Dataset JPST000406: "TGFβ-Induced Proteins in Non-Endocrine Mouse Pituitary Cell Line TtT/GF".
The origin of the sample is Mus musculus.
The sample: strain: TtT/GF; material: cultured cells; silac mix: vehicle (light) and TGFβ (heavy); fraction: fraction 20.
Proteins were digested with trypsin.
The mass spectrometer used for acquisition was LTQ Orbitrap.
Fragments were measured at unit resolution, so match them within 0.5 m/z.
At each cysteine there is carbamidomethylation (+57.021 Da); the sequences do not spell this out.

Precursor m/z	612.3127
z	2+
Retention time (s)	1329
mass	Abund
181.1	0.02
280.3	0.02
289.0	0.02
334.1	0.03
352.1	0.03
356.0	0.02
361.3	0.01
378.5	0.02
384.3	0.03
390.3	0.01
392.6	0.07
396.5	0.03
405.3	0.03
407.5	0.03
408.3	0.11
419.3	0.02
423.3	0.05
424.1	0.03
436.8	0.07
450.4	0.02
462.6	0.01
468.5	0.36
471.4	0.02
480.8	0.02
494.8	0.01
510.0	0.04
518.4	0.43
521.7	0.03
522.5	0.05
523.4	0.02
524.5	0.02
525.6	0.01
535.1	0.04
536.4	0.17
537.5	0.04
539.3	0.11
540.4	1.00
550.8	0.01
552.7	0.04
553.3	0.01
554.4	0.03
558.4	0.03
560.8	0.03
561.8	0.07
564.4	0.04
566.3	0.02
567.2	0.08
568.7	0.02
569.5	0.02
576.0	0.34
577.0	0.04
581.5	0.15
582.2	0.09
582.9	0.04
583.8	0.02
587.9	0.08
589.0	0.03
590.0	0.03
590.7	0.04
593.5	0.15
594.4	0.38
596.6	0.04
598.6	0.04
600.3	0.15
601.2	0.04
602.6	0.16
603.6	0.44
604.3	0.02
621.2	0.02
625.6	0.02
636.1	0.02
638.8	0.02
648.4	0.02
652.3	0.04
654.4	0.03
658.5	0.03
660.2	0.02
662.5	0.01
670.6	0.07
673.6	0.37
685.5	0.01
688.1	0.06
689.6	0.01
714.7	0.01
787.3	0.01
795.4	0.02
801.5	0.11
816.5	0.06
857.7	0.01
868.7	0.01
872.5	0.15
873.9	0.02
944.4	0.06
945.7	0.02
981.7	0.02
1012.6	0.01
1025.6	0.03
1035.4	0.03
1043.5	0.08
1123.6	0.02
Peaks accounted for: 280.3: y2; 408.3: y3; 536.4: y4; 673.6: y5; 801.5: y6; 872.5: y7; 423.3: b4; 816.5: b7; 944.4: b8; 1043.5: b9; 334.1: b3-H2O; 405.3: b4-H2O; 1025.6: b9-H2O; 518.4: y8++ or y4-H2O; 603.6: prec-H2O++; 537.5: y4 M+1
Ranked matches:
- TSYAQHQQVR(+6): 99%
Molecular formula: C45[13C]6H80N18O17
Calculated mass: 1222.6150 Da
Matched intensity: 30%
Bonds covered: 7 of 9